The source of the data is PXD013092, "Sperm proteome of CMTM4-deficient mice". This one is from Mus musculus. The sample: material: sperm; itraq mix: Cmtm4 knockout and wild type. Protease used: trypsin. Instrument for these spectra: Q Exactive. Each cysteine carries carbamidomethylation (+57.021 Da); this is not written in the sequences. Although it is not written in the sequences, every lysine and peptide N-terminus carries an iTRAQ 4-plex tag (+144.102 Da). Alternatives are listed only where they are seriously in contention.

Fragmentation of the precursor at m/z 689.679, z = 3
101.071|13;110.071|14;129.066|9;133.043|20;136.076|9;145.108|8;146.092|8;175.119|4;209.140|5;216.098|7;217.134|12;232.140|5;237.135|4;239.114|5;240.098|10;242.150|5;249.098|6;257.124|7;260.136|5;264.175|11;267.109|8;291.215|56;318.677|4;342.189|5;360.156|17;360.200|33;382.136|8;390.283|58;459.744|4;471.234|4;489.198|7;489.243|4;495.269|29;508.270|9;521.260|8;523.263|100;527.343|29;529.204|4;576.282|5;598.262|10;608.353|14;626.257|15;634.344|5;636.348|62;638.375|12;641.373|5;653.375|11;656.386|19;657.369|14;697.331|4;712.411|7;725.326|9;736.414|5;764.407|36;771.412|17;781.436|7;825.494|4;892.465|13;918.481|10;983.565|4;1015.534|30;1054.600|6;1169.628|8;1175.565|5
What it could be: {"SQYLQQCPFDEHVK": 0.99}
Mods: only the fixed ones
From protein: Albumin (ALB, P02769)
Taxon: Bos taurus
Observed mass: 2066.015 Da
Specificity: one end was not made by the enzyme
Order taken from the database: none
Ions assigned:
b3: 523.263
b4: 636.348
y2: 390.283
y1: 291.215
b5: 764.407
b2: 360.200
y7: 1015.534
a3: 495.269
y3: 527.343
immonium C(cam): 133.043
y4: 656.386
int PFD: 360.156
y5: 771.412
int PFDEH: 626.257
immonium H: 110.071
a4: 608.353
immonium Q: 101.071
b6: 892.465
y4-H2O: 638.375
y3 2+: 264.175
y6: 918.481
y7 2+: 508.270
immonium Y: 136.076
int PFDEHV: 725.326
int DEH: 382.136
tag ion: 145.108
int EH: 267.109
int PFDE: 489.198
int QQ: 257.124
int EH-H2O: 249.098
b1: 232.140
int EH-CO: 239.114
int LQ: 242.150
y8: 1175.565
int HV-CO: 209.140
b2-H2O: 342.189
a5: 736.414
int HV: 237.135
y6 2+: 459.744
int FDEH: 529.204